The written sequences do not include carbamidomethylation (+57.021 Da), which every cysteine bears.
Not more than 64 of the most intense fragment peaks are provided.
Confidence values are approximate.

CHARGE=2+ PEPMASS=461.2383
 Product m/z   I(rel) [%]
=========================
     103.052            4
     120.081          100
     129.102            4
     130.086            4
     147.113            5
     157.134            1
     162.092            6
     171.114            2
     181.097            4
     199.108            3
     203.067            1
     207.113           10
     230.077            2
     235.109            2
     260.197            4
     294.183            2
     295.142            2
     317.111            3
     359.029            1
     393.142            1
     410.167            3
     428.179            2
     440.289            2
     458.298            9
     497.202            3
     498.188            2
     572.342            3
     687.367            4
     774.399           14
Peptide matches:
1. FSDNPTIK 99%
Modifications: none
Elemental formula: C41H64N10O14
Mass error: +1.8 ppm
Backbone bonds with an ion: 6 of 7
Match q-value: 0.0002
Neutral mass: 920.462 Da
Annotated peaks:
- 147.11: y1+
- 260.20: y2+
- 458.30: y4+
- 572.34: y5+
- 687.37: y6+
- 774.40: y7+
- 235.11: b2+
- 129.10: y1-H2O+
- 130.09: y1-NH3+
- 440.29: y4-H2O+
- 207.11: a2+
- 171.11: internal PT-CO
- 181.10: internal PT-H2O
- 199.11: internal PT
- 203.07: internal SD
- 230.08: internal DN
- 317.11: internal SDN
- 428.18: internal DNPT
- 120.08: imm(F)

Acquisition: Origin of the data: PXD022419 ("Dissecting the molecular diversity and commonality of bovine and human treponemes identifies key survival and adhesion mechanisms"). Experimental condition: organism: Treponema pedis; material: cell pellet. Digested with trypsin. MS/MS acquired on Q Exactive.